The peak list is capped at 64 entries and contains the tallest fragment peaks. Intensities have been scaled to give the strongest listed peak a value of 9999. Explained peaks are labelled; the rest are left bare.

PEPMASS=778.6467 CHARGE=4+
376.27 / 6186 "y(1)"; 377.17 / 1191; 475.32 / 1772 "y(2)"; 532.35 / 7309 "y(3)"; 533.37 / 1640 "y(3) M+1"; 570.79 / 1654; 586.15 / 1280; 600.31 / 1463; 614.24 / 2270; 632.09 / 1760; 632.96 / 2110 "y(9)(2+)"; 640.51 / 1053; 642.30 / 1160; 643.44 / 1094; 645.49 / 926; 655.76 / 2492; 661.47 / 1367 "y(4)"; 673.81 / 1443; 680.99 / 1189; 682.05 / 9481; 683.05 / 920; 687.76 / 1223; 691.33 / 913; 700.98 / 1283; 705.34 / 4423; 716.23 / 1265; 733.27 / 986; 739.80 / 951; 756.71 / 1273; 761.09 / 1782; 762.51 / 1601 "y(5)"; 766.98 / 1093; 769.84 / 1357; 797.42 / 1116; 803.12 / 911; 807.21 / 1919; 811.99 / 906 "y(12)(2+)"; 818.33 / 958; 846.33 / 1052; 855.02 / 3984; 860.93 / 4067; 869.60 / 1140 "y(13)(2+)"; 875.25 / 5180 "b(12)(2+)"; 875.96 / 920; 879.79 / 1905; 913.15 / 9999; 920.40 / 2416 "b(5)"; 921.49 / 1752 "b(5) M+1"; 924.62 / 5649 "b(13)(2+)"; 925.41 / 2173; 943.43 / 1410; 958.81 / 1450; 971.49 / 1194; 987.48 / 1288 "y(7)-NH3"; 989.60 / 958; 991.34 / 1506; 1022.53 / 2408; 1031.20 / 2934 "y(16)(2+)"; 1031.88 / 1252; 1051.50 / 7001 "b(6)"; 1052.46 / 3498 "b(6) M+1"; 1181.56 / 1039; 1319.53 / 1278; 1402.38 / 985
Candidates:
1. (tmt)-FEDWLMPILDQMVMEQNTEGVK(tmt): 99%
Mods: a TMT 6/10/11-plex tag on the N-terminus and a TMT 6/10/11-plex tag on K22 | Chemical formula: C133[13C]8H221N29[15N]2O41S3 | Theoretical neutral mass: 3110.5532 Da | Intensity explained: 38% | Backbone bonds with an ion: 11 of 21 | Source protein: Deoxyhypusine synthase (DHPS, P49366) | Organism: Homo sapiens | Neutral mass: 3110.558 Da

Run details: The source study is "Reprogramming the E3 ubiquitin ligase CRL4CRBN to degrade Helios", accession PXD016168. Taxon: Homo sapiens. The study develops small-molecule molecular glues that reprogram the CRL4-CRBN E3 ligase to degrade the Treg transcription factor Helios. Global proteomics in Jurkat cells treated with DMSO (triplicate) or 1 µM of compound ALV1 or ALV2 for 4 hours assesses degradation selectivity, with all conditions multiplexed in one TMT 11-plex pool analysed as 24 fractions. Sample details: run type: fraction series; strain: Jurkat; material: cells; health: T-cell acute lymphoblastic leukemia cell line; time: 4 hours; tmt channels: vehicle (DMSO) x3, ALV1 1 µM, ALV2 1 µM; fraction: 2. Protein cleavage by trypsin. The measurements used Orbitrap Fusion Lumos as the mass spectrometer and CID for fragmentation. The fragment scans are low resolution (about ±0.5 m/z).